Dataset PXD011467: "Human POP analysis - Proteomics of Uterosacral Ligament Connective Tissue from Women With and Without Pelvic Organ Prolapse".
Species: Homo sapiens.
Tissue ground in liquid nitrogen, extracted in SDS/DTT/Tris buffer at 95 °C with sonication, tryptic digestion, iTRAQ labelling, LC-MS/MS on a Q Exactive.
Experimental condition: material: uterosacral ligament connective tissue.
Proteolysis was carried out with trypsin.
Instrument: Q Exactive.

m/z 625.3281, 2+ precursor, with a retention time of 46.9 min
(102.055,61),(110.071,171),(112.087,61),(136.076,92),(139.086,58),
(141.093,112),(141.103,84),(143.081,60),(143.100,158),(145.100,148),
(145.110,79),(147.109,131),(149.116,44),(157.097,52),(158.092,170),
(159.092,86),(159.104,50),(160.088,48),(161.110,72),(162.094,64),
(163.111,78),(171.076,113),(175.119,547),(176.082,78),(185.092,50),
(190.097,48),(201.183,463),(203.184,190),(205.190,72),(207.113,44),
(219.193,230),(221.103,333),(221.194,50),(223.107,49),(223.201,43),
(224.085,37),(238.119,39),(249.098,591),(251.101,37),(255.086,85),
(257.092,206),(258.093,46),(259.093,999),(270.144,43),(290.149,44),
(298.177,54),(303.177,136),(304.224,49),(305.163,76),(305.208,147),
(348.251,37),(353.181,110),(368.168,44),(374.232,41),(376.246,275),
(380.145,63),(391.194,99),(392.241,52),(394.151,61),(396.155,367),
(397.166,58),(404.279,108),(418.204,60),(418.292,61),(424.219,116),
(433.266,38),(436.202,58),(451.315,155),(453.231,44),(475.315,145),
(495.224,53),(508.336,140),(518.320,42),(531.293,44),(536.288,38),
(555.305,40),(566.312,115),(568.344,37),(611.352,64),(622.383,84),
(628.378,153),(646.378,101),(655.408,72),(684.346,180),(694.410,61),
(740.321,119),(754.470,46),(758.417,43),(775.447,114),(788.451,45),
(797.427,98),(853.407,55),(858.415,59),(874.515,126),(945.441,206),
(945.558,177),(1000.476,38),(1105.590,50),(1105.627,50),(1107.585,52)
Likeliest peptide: [iTRAQ8plex]-SYEIMFR [good]
PTMs: an iTRAQ 8-plex tag on the N-terminus
Calculated monoisotopic mass: 1248.6479 Da
Precursor error: -5.0 ppm
Matched intensity: 15%
Cleavages seen: 5 of 6
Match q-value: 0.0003
Protein: Basement membrane-specific heparan sulfate proteoglycan core protein (HSPG2, P98160)
Residues: 1458-1464
Observed mass: 1248.642 Da
Order not fixed by the main ion series: M5-F6
Ion assignments: 102.055 -> E immonium, 112.087 -> R-NH3 immonium, 136.076 -> Y immonium, 158.092 -> y_1-NH3, 175.119 -> y_1, 305.163 -> y_2-NH3, 392.241 -> b_1, 436.202 -> y_3-NH3, 453.231 -> y_3, 555.305 -> b_2, 566.312 -> y_4, 684.346 -> b_3, 797.427 -> b_4, 858.415 -> y_6